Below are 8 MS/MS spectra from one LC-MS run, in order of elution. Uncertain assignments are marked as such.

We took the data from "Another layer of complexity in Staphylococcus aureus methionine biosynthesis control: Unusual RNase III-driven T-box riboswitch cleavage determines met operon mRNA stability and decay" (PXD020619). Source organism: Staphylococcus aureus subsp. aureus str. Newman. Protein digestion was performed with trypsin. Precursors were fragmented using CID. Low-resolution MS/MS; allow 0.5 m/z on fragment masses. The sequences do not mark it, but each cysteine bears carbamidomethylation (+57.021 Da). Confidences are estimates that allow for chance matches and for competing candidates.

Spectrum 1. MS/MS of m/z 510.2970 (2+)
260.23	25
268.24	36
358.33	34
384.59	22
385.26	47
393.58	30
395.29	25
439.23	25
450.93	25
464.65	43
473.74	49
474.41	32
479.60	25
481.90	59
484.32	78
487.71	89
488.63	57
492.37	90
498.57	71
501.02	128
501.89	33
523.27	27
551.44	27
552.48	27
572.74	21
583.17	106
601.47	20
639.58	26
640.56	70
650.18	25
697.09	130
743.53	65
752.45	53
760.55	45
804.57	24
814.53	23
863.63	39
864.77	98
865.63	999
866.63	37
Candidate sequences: unassigned

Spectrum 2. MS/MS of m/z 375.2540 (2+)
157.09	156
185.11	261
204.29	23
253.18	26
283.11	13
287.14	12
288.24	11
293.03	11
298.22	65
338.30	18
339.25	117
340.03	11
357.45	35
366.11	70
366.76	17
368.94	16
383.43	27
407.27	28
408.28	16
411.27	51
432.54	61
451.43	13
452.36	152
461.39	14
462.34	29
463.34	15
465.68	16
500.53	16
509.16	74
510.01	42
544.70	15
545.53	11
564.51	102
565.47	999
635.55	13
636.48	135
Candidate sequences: none found

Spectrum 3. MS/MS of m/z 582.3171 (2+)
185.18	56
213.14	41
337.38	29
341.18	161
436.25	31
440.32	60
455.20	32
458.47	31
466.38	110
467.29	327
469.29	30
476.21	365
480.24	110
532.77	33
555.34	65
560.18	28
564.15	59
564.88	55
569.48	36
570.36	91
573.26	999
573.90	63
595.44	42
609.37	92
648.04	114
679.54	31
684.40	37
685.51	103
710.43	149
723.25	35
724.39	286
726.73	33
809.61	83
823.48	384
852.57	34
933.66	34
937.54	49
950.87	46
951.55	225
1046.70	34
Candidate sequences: no confident match

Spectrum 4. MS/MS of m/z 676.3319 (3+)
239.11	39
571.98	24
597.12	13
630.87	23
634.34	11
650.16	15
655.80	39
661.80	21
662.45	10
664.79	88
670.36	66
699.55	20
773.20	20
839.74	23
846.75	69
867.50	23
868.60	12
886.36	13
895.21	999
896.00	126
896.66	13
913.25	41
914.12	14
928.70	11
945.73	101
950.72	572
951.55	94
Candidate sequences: no peptide assigned

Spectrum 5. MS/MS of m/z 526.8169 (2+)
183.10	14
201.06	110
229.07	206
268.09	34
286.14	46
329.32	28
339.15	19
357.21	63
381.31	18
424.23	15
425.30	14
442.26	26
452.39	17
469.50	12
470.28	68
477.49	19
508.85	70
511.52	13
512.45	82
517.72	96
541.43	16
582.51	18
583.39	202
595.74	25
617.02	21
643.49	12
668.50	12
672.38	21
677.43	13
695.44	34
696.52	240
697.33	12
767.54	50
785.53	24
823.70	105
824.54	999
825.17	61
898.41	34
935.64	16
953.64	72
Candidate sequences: no reliable match

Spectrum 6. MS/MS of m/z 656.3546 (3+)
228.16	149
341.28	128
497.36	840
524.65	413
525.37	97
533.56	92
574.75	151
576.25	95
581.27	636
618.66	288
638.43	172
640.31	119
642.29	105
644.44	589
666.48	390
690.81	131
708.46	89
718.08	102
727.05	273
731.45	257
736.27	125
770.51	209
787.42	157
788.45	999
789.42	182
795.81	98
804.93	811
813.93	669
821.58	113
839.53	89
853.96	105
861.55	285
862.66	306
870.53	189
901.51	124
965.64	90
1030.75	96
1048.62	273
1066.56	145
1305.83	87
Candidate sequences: no confident match

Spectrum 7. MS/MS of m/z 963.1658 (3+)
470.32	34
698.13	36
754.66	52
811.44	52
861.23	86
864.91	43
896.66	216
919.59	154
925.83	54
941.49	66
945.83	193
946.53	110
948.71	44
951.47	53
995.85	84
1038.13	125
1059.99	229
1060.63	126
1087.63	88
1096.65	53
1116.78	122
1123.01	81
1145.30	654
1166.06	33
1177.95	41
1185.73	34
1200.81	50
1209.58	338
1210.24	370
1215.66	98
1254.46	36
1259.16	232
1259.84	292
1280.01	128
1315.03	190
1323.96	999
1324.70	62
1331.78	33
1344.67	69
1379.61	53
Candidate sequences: unidentified

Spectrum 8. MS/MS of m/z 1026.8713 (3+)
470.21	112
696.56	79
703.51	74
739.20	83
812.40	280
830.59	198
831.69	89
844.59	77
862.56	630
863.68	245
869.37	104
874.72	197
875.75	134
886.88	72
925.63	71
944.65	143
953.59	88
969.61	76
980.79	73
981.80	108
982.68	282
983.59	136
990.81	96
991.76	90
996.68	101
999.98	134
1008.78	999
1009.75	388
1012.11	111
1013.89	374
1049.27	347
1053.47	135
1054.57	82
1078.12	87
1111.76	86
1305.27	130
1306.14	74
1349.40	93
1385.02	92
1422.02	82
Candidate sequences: unidentified